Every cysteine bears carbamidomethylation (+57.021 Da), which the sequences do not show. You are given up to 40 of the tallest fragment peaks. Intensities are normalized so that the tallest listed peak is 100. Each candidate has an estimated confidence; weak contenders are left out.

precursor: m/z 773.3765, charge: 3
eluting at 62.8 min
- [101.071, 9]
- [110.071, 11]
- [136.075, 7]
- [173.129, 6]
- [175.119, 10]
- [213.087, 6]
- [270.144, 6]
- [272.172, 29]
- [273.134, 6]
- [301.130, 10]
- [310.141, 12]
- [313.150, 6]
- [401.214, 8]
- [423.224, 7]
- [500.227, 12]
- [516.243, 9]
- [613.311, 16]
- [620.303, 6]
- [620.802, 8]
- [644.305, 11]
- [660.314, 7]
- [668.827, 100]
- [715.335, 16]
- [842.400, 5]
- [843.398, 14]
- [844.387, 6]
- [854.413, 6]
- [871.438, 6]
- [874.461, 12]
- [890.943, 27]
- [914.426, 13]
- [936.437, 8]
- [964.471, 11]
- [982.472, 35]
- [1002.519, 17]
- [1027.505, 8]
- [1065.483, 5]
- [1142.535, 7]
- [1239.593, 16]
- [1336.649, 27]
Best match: HYAQLGPSQPPDLAQAQDEPR (confidence 99%)
Chemical formula: C100H152N30O34; Calculated mass: 2317.1087 Da; Precursor mass error: -0.5 ppm; Intensity explained: 82%; Protein match: Transcriptional activator protein Pur-alpha (PURA, Q00577); Species: Homo sapiens; Order taken from the database: H1-Y2, A3-Q4, G6-S8
Assigned peaks: 175.119 is y1+; 272.172 is y2+; 401.214 is y3+; 516.243 is y4+; 644.305 is y5+; 715.335 is y6+; 843.398 is y7+; 914.426 is y8+; 1027.505 is y9+; 1142.535 is y10+; 1239.593 is y11+; 620.303 is y11++; 1336.649 is y12+; 668.827 is y12++; 301.130 is b2+; 500.227 is b4+; 613.311 is b5+; 854.413 is b8+; 982.472 is b9+; 660.314 is y12-NH3++; 964.471 is b9-H2O+; 273.134 is a2+; 213.087 is PD internal; 310.141 is PPD internal; 313.150 is PSQ internal; 423.224 is PPDL internal; 101.071 is imm. Q; 110.071 is imm. H; 136.075 is imm. Y; 620.802 is y11++ M+1

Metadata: Source organism: Homo sapiens. Recorded for this sample: method: Q Exactive, LC-MS/MS. Which fragmentation method? HCD.